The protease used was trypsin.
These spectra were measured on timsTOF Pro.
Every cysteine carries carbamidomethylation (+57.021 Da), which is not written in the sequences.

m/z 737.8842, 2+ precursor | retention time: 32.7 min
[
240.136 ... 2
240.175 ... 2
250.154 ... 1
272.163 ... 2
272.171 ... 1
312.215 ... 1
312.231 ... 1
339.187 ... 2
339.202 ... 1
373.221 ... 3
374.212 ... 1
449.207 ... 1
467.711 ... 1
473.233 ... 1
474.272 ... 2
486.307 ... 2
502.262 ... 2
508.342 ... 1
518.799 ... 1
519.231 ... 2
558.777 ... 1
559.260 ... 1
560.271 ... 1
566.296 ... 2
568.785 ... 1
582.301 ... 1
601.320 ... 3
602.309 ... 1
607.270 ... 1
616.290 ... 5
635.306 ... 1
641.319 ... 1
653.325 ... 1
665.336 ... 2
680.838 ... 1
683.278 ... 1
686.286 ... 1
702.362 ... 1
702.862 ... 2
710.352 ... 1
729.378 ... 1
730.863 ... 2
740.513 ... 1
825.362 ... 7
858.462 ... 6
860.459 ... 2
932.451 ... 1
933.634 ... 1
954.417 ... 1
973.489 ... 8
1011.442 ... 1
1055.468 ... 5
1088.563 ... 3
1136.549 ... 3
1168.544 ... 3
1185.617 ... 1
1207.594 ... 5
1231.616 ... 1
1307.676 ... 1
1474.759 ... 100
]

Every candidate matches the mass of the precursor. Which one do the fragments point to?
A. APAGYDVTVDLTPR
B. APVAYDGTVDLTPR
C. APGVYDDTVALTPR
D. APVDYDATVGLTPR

Choice B (APVAYDGTVDLTPR).

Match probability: 99%
Matched peaks:
| m/z | ion |
|---|---|
| 240.18 | a3 |
| 250.15 | b3-H2O |
| 272.17 | y2 |
| 339.20 | b4 |
| 373.22 | y3 |
| 474.27 | a5 |
| 486.31 | y4 |
| 502.26 | b5 |
| 560.27 | y10-NH3++ |
| 568.79 | y10++ |
| 601.32 | y5 |
| 702.36 | y13++ |
| 702.86 | y13++ 13C |
| 729.38 | parent-NH3++ |
| 858.46 | y8 |
| 973.49 | y9 |
| 1136.55 | y10 |
| 1207.59 | y11 |
| 1474.76 | parent |